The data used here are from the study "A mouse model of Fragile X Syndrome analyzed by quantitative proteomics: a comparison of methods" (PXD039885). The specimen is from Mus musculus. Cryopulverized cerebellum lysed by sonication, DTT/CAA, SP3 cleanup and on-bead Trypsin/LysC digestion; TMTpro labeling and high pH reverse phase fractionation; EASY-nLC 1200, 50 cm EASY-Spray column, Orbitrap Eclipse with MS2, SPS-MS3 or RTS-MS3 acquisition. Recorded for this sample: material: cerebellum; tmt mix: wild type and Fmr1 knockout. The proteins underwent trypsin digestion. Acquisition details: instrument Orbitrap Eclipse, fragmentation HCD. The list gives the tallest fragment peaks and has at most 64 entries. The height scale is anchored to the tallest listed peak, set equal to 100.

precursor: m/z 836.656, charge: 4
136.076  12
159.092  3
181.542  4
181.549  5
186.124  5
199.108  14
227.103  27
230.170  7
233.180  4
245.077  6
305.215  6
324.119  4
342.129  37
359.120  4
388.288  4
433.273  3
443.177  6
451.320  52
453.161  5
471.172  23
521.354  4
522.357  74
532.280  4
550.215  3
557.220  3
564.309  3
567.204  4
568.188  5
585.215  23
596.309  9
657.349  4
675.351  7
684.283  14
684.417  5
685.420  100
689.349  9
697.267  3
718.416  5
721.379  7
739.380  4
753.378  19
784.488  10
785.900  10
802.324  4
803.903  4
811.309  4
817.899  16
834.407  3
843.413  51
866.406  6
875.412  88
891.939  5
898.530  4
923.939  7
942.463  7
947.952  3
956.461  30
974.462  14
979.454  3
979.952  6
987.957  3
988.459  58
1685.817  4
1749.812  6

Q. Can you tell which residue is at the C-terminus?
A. Lysine, K.

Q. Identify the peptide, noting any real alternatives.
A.
  [TMTpro]-QREPTM[Oxidation]QWQEDPEPEDENVYAK[TMTpro] (prob. 99%)

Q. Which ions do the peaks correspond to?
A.
136.076	Imm-Y
159.092	Imm-W
199.108	int PT
227.103	int EP
245.077	int ED
305.215	intact tag
324.119	int EDP-18
342.129	int EDP
359.120	int DEN
433.273	b1
451.320	y1
471.172	int EDPE
522.357	y2
532.280	b6^2
585.215	int PEDEN
596.309	b7^2
684.283	int PEDENV
685.420	y3
689.349	b8^2
697.267	int PEPEDE
718.416	b3
753.378	b9^2
784.488	y4
817.899	b10^2
866.406	b11-18^2
875.412	b11^2
898.530	y5
923.939	b12^2
979.454	b13-18^2
979.952	b13-17^2
988.459	b13^2
1685.817	b11-64
1749.812	b11

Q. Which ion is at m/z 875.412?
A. Ion b11^2 is the peak at m/z 875.412: the first 11 residues (QREPTMQWQED), charge 2+.

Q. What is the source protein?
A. NADH dehydrogenase [ubiquinone] 1 beta subcomplex subunit 11, mitochondrial (Ndufb11, O09111), residues 46 to 67.

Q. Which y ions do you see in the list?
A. y1, y2, y3, y4 and y5.